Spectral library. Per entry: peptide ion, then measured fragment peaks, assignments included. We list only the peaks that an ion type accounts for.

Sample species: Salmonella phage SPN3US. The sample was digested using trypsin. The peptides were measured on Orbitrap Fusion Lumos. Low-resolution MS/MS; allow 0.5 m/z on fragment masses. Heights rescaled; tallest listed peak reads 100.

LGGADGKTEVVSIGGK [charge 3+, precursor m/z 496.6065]
129.2	41	y1-H2O
143.2	14	a2
147.1	15	y1
171.2	28	b2
186.2	18	y2-H2O
204.2	14	y2
228.2	17	b3
243.2	4	y3-H2O
244.2	7	y3-NH3
261.2	43	y3
271.2	9	a4
299.2	8	b4
374.3	16	y4
459.3	12	y15 3+
461.3	32	y5
462.2	4	y5 M+1
464.8	9	b10 2+
537.9	30	y11 2+
560.3	19	y6
561.4	5	y6 M+1
586.4	12	y12-H2O 2+
595.4	48	y12 2+
631.0	12	y13 2+
650.4	9	y14-H2O 2+
659.5	41	y7 or y14 2+
678.9	14	y15-H2O 2+
688.0	100	y15 2+
788.5	14	y8
889.5	28	y9
890.5	4	y9 M+1
Match probability: 99%